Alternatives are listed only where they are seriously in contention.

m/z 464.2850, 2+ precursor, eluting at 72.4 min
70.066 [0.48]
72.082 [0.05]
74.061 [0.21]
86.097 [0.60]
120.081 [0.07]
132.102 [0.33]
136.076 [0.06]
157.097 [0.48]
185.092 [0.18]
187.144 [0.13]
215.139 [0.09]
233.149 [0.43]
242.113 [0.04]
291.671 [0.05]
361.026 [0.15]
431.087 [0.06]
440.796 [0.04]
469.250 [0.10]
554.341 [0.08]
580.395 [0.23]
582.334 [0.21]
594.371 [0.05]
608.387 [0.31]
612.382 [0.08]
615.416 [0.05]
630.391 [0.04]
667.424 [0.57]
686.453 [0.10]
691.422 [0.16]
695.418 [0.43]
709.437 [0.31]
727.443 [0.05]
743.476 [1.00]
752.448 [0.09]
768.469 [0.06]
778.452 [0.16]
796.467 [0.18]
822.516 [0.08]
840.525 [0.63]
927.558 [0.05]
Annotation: 743.476 -> y(7)+; 840.525 -> y(8)+; 86.097 -> imm(L/I); 667.424 -> a(7)+; 157.097 -> a(2)+; 70.066 -> imm(P); 695.418 -> b(7)+; 233.149 -> y(2)+; 132.102 -> y(1)+; 608.387 -> internal-PGARLI; 582.334 -> b(6)+; 74.061 -> imm(T); 185.092 -> b(2)+; 796.467 -> b(8)+; 778.452 -> b(8)-H2O+; 686.453 -> y(6)+; 469.250 -> b(5)+; 215.139 -> y(2)-H2O+; 554.341 -> a(6)+; 822.516 -> y(8)-H2O+; 768.469 -> a(8)+; 291.671 -> b(6)++; 927.558 -> parent+; 615.416 -> y(5)+; 242.113 -> b(3)+
Suggested sequence: SPGARLITI, probability 99%
PTMs: none
Molecular formula: C41H74N12O12
Monoisotopic mass: 926.5549 Da
Error: +0.6 ppm
Explained intensity: 81%
Backbone bonds with an ion: 8 of 8
Protein match: Catechol O-methyltransferase (COMT, P21964)
Organism: Homo sapiens
Order not fixed by the main ion series: none

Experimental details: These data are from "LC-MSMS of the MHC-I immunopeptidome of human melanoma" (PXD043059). Sampled organism(s): Homo sapiens. Was there a digestion step? No, the peptides were measured without protease treatment. Spectra were acquired on orbitrap.